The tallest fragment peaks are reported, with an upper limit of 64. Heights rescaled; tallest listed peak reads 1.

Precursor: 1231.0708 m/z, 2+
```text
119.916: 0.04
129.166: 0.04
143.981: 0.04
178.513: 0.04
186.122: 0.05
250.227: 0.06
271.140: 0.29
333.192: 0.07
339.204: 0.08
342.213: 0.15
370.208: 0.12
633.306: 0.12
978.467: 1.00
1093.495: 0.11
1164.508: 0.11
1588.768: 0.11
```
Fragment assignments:
m/z 333.192: y2 +WK
m/z 978.467: y8
m/z 1093.495: y9 +D
m/z 271.140: b3 +VGN
m/z 370.208: b4 +V
m/z 342.213: a4
ID: VGNVLSSDTFYNADPTFNDAWK (0.90)
Mods: none
Formula: C111H157N27O37
Theoretical neutral mass: 2460.1234 Da
Share of listed intensity explained: 72%
Bond coverage: 5 of 21
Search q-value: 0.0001
Observed mass: 2460.127 Da
Cleavage: one end was not made by the enzyme

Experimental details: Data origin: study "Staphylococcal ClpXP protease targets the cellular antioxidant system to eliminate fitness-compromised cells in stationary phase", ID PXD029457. The sample was sourced from Staphylococcus aureus. The protease here was trypsin. Instrument: Orbitrap Fusion Lumos.